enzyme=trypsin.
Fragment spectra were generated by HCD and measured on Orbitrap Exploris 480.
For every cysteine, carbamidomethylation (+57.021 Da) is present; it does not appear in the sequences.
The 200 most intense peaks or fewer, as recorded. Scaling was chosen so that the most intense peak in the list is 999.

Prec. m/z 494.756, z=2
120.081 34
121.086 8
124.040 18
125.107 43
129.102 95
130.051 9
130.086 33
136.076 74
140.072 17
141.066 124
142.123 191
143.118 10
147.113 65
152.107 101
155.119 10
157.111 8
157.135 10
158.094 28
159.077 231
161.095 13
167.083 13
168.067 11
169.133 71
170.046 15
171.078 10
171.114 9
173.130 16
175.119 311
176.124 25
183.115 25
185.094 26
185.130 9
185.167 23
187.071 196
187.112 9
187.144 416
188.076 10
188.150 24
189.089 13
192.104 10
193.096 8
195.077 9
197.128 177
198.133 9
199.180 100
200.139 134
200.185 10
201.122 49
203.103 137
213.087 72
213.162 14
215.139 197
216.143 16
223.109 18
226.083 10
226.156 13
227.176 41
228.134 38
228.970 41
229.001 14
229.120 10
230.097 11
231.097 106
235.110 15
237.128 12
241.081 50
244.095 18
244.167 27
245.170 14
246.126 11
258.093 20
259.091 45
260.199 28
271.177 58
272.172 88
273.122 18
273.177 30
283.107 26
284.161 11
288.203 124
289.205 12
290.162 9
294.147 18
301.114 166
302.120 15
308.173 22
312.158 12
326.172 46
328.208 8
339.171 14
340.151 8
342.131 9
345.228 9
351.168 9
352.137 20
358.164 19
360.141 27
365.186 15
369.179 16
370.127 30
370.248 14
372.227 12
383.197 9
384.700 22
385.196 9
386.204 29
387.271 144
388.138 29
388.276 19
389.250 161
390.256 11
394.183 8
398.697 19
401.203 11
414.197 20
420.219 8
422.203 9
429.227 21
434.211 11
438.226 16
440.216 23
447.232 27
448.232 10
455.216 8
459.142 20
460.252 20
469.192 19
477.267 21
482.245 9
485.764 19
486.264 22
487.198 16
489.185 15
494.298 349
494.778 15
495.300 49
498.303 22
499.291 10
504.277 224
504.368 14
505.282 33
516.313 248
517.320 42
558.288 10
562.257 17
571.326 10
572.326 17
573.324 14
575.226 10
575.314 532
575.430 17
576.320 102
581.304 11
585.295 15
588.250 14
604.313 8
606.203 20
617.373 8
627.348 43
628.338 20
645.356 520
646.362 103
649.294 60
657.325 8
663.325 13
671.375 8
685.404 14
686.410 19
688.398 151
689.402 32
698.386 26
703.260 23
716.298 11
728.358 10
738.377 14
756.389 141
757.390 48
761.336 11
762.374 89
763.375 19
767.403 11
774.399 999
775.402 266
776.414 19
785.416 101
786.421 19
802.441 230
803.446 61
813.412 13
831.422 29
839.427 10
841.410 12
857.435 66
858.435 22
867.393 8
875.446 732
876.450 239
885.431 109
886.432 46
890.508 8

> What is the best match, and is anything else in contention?
GENLADTIR
Conf.: 99%

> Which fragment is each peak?
158.094 y1-NH3+
159.077 a2+
175.119 y1+
176.124 y1+ M+1
187.071 b2+
188.076 b2+ M+1
271.177 y2-NH3+
273.122 a3+
283.107 b3-H2O+
288.203 y2+
289.205 y2+ M+1
301.114 b3+
302.120 b3+ M+1
372.227 y3-NH3+
386.204 a4+
389.250 y3+
390.256 y3+ M+1
401.203 internal LADT
414.197 b4+
486.264 y4-H2O+
504.277 y4+
505.282 y4+ M+1
558.288 y5-NH3+
575.314 y5+
576.320 y5+ M+1
671.375 y6-NH3+
688.398 y6+
689.402 y6+ M+1
785.416 y7-NH3+
786.421 y7-NH3+ M+1
802.441 y7+
803.446 y7+ M+1

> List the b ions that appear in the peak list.
b2, b3 and b4.

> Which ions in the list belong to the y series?
y1, y2, y3, y4, y5, y6 and y7.

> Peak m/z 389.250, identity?
The ion y3+ gives the peak at m/z 389.250; it corresponds to the last 3 residues (TIR), charge 1+.

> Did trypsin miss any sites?
There are none.